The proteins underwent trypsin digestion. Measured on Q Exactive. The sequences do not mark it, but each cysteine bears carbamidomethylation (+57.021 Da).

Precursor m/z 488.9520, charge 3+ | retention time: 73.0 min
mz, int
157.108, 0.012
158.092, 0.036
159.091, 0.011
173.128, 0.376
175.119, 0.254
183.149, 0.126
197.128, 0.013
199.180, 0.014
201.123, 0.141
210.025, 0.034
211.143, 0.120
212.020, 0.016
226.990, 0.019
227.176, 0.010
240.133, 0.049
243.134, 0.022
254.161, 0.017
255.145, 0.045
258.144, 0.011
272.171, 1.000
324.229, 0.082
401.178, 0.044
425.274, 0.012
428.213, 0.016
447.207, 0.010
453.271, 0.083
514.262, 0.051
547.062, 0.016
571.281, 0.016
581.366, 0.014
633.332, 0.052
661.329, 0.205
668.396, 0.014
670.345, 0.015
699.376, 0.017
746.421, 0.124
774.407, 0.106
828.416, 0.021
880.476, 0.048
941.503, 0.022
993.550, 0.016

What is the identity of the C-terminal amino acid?
R (arginine).

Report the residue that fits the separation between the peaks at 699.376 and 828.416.
The residue mass of glutamate (E) is 129.043, which matches the gap of 129.040.

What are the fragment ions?
y1 +R 175.119, y2 +P 272.171, y5 +SPD 571.281, y6 +K 699.376, y7 +E 828.416, y8 +L 941.503, b2 +SL 201.123, y1-H2O 157.108, y1-NH3 158.092, y2-H2O 254.161, y2-NH3 255.145, a2 173.128, int(IP-CO) 183.149, int(LI-CO) 199.180, int(IP) 211.143, int(LI) 227.176, int(EK-H2O) 240.133, int(LE) 243.134, int(EK) 258.144, int(LIP) 324.229, int(KSPD) 428.213, int(PLLE) 453.271, int(PLLEK) 581.366, int(PLLEKS) 668.396

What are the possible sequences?
SLIPLLEKSPDPR
Reliability: 0.99

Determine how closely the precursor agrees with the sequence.
With a calculated m/z of 488.9522, the error comes to -0.4 ppm.

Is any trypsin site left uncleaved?
missed=1; after K8.

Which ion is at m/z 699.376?
The annotation at m/z 699.376 is y6, which stands for the last 6 residues (KSPDPR), charge 1+.